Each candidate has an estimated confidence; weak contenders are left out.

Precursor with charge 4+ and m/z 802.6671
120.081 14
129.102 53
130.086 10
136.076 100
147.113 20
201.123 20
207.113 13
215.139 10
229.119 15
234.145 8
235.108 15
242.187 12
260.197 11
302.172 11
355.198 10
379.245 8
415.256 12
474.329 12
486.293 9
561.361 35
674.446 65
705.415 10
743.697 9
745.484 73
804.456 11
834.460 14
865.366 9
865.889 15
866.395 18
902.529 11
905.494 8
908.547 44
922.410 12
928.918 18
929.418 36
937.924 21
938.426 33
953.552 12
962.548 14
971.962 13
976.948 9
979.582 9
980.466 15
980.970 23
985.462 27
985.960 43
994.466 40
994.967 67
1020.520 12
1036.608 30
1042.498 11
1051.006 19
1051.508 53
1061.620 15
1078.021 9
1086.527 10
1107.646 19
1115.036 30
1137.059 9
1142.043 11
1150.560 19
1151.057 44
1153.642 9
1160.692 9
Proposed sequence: KIHQNNGLDTENNHN(+0.98)GSLLAGAYAISTLIK
Reliability: leaning, 65%
Other candidates: KIHQNNGLDTEN(+0.98)NHNGSLLAGAYAISTLIK, doubtful, 15%; KIHQNNGLDTENN(+0.98)HNGSLLAGAYAISTLIK, doubtful, 15%
Neutral mass: 3206.639 Da
Interpreted peaks, assuming the first: y(1)-H2O 129.102 | y(1)-NH3 130.086 | immonium Y 136.076 | y(1) 147.113 | internal SL 201.123 | internal AY-CO 207.113 | internal TL 215.139 | internal LD 229.119 | internal AY 235.108 | b(2) 242.187 | y(2) 260.197 | b(5)-H2O++ 302.172 | b(3) 379.245 | internal ISTL 415.256 | y(4) 474.329 | y(5) 561.361 | y(6) 674.446 | b(21)+++ 743.697 | y(7) 745.484 | b(15)++ 865.889 | b(15)++ iso1 866.395 | b(8) 905.494 | y(8) 908.547 | b(17)-H2O++ 928.918 | b(17)-NH3++ 929.418 | b(17)++ 937.924 | b(17)++ iso1 938.426 | y(9)-NH3 962.548 | y(9) 979.582 | b(18)-H2O++ 985.462 | b(18)-NH3++ 985.960 | b(18)++ 994.466 | b(18)++ iso1 994.967 | b(9) 1020.520 | y(10) 1036.608 | b(19)-NH3++ 1042.498 | b(19)++ 1051.006 | b(20)-NH3++ 1078.021 | b(20)++ 1086.527 | y(11) 1107.646 | b(21)++ 1115.036 | b(22)-NH3++ 1142.043 | b(22)++ 1150.560 | b(22)++ iso1 1151.057

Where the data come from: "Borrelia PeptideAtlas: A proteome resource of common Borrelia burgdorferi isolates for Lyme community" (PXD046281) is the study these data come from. In terms of species, the sample is from Borreliella burgdorferi. Sample conditions: run type: fraction series; strain: B31-5A4; extract: total proteome, high pH reversed-phase fractionation; fraction: fraction 12.